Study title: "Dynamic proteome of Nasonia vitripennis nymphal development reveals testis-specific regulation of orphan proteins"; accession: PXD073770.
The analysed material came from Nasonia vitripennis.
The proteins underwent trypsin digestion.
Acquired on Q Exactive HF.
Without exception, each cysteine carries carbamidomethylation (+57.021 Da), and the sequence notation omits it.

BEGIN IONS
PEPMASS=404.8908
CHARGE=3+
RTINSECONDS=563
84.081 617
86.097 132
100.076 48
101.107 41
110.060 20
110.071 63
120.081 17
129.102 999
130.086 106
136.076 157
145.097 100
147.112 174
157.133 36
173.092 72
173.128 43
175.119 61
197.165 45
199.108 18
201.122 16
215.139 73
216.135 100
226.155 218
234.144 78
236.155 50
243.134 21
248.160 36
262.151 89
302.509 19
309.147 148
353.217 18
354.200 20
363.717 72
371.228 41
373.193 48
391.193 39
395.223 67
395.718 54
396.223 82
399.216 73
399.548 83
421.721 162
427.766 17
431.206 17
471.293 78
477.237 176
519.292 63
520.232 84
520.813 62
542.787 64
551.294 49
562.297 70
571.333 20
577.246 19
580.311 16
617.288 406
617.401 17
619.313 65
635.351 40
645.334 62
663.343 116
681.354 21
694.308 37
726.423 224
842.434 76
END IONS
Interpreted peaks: 175.119 [y1], 262.151 [y2], 391.193 [y3], 520.232 [y4], 617.288 [y5], 309.147 [y5(2+)], 373.193 [y6(2+)], 842.434 [y7], 421.721 [y7(2+)], 542.787 [y9(2+)], 371.228 [b3], 477.237 [y8-18(2+)], 353.217 [b3-18], 354.200 [b3-17], 101.107 [a1], 399.216 [parent-17(3+)], 84.081 [Imm-K-17], 86.097 [Imm-L/I], 399.548 [parent-17(3+) isotope]
What it could be:
1. KLEPKPEESR (0.99)
Modified residues: none
Chemical formula: C52H89N15O18
Mass error: -0.4 ppm
Explained intensity: 39%
Protein match: Uncharacterized protein (100122648, A0A7M7LMH3)
Location: 117-126
Stretches of unproven order: L2-E3